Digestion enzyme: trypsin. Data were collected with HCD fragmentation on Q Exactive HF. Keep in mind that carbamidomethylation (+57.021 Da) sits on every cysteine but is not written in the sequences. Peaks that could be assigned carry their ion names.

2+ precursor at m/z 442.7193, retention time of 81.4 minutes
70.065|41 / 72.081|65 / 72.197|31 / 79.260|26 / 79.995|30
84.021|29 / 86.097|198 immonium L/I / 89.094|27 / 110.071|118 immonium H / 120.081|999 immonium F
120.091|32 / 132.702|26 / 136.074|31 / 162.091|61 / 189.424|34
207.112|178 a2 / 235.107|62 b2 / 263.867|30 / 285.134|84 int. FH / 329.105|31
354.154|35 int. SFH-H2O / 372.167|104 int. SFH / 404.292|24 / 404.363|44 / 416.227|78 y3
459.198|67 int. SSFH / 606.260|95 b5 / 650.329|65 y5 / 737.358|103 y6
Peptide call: FSSFHFL (fairly confident, 90%)
Modifications: none | Calculated monoisotopic mass: 883.4228 Da | Backbone bonds with an ion: 4 of 6 | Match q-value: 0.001 | Cleavage: one end was not made by the enzyme | Residues whose order the peaks leave open: S3-F4, F6-L7